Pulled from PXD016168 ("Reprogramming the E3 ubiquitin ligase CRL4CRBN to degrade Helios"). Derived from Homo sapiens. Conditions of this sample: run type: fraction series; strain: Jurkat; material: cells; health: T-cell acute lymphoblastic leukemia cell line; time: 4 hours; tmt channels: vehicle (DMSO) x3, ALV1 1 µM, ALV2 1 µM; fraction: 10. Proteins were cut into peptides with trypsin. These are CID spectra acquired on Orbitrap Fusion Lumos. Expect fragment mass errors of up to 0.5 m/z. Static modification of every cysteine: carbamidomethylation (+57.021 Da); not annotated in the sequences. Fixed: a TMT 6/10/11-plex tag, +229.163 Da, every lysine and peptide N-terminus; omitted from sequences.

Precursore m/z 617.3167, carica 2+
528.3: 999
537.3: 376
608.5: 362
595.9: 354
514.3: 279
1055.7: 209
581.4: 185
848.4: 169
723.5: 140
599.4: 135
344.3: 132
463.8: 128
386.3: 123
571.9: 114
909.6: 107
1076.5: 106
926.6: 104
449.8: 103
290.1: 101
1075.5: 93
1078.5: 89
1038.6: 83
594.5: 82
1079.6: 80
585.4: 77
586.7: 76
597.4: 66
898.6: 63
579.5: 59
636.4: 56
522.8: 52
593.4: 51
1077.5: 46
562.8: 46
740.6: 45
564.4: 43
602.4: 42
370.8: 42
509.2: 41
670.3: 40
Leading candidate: RPIGSWEC (prob. 99%)
Mods: only the fixed ones; Molecular formula: C51[13C]4H85N14[15N]O15S; Calculated monoisotopic mass: 1232.6175 Da; Precursor mass error: +1.1 ppm; Intensity explained: 54%; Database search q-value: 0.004; Protein match: Nuclear pore complex protein Nup153 (NUP153, P49790); Organism: Homo sapiens; Observed mass: 1232.619 Da; Stretches of unproven order: P2-G4
Annotation:
- 290.1: y2-H2O
- 370.8: b5^2
- 386.3: b1
- 463.8: b6^2
- 528.3: b7^2
- 579.5: b3-NH3
- 581.4: y4
- 608.5: p-H2O^2
- 636.4: b4-NH3
- 723.5: b5-NH3
- 740.6: b5
- 848.4: y7
- 898.6: a6
- 909.6: b6-NH3
- 926.6: b6
- 1038.6: b7-NH3
- 1055.7: b7